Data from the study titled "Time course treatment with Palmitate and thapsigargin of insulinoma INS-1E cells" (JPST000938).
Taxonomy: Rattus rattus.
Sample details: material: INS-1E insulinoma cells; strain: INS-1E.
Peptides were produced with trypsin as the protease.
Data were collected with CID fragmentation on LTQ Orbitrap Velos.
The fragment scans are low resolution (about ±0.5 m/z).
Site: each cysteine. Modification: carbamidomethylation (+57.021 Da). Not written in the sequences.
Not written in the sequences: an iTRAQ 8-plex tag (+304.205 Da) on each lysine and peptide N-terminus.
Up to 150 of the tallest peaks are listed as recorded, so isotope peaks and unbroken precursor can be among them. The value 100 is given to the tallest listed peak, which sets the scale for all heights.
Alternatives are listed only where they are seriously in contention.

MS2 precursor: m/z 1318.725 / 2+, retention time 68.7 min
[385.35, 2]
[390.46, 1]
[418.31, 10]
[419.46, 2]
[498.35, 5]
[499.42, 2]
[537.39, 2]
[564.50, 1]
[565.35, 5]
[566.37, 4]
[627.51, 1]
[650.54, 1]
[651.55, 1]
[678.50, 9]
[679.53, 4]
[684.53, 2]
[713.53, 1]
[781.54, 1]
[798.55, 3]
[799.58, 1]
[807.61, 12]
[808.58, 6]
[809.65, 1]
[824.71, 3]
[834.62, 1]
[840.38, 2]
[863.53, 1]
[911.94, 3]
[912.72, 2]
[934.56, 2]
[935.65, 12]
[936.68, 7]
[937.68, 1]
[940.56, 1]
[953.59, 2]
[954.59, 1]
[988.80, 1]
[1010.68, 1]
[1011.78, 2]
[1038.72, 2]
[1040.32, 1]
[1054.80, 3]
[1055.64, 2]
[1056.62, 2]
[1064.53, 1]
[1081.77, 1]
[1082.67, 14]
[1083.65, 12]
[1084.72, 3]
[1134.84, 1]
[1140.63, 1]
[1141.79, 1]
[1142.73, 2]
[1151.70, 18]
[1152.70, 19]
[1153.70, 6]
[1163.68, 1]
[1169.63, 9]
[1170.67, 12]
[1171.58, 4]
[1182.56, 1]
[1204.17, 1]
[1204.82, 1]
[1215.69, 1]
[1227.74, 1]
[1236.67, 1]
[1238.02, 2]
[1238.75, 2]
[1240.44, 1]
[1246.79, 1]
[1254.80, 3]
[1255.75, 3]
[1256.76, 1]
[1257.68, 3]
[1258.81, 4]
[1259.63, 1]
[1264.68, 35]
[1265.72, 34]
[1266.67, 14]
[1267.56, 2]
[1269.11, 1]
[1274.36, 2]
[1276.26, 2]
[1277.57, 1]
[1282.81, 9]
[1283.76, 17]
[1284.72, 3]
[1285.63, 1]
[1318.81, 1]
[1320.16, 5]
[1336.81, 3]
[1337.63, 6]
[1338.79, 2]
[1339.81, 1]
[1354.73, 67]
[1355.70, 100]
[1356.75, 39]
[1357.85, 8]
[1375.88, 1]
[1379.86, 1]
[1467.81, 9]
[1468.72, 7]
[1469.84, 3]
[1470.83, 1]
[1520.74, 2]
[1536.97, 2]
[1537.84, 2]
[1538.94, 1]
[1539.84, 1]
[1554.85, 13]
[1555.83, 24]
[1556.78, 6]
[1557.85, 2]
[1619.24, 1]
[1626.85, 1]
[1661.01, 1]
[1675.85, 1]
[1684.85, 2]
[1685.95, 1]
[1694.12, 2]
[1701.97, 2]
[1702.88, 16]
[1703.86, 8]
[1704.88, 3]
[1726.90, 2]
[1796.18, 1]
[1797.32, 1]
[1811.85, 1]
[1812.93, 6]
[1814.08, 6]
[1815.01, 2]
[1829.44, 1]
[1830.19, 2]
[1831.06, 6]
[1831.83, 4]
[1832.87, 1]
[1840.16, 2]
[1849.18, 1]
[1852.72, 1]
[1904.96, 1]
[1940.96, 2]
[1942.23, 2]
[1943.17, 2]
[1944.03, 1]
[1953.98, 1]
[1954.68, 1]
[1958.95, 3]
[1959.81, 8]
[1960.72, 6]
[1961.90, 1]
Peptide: LFLEQFSIPSCVLNGELPLR
Conf.: confident
PTMs: only the fixed ones | Calculated monoisotopic mass: 2635.4350 Da | Intensity explained: 47% | Bonds covered: 13 of 19 | Order not fixed by the main ion series: C11-L13, N14-E16, P18-R20
Peak annotations: 1354.73 y12, 1264.68 b8-H2O, 1265.72 b8-H2O M+1, 1152.70 b7-NH3 or y10-H2O, 1151.70 b7-H2O, 1082.67 b6, 1554.85 y14, 807.61 b4, 935.65 b5, 1170.67 y10, 418.31 b1, 1169.63 b7, 678.50 b3, 1467.81 y13, 1282.81 b8, 1468.72 y13 M+1, 936.68 b5 M+1, 808.58 b4 M+1, 1814.08 y16-NH3 M+1, 1812.93 y16-NH3, 1337.63 y12-NH3, 565.35 b2, 498.35 y4, 1171.58 y10 M+1, 679.53 b3 M+1, 1958.95 y17, 1054.80 a6, 1257.68 y11, 798.55 y7, 1254.80 a8, 1336.81 y12-H2O, 1701.97 y15, 537.39 a2, 385.35 y3, 499.42 y4 M+1, 419.46 b1 M+1, 1338.79 y12-NH3 M+1, 799.58 y7 M+1